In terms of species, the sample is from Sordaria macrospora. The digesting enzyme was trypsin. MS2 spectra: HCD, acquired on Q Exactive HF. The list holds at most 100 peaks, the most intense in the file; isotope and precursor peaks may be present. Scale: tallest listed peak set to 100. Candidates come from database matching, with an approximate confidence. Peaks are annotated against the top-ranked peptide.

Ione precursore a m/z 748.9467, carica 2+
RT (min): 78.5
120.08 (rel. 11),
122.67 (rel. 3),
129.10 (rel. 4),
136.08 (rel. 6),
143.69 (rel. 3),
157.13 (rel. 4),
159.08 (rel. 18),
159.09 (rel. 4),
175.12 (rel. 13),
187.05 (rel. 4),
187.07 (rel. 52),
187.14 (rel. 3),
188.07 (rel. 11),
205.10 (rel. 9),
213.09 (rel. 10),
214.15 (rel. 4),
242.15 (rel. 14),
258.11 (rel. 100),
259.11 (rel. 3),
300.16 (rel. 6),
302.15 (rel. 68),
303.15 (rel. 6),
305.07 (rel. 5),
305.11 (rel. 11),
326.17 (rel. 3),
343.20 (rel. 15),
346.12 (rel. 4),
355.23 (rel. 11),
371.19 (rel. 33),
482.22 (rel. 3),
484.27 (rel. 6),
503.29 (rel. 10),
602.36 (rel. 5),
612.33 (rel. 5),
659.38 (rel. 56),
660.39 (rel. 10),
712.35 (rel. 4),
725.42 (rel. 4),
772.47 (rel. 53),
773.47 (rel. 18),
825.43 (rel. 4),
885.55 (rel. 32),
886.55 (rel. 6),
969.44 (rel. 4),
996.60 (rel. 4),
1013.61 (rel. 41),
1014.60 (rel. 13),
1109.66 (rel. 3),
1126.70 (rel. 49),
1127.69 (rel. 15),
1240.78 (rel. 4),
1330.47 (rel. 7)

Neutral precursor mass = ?
1495.879 Da; that is (m/z − 1.00728) times 2.

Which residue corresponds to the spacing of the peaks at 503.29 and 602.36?
Between the peaks lies a gap of 99.07, matching valine (V), for which the residue mass is 99.07.

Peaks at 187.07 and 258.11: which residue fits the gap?
The match is alanine (A): gap 71.04, residue mass 71.04.

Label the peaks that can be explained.
  175.12 y1 +R
  503.29 y4 +NTI
  602.36 y5 +V
  659.38 y6 +G
  772.47 y7 +L
  885.55 y8 +I
  1013.61 y9 +Q
  1126.70 y10 +L
  187.07 b2 +DA
  258.11 b3 +A
  371.19 b4 +I
  484.27 b5 +L
  612.33 b6 +Q
  725.42 b7 +I
  1109.66 y10-NH3
  159.08 a2
  343.20 a4
  214.15 internal-LQ-CO
  242.15 internal-LQ
  355.23 internal-ILQ
  259.11 b3 isotope
  660.39 y6 isotope
  886.55 y8 isotope
  1127.69 y10 isotope

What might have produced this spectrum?
DAAILQILGVNTIR
Estimated confidence: firm, 99%

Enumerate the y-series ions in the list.
y1, y4, y5, y6, y7, y8, y9 and y10.

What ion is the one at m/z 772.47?
The annotation at m/z 772.47 is y7, which stands for the last 7 residues (LGVNTIR), charge 1+.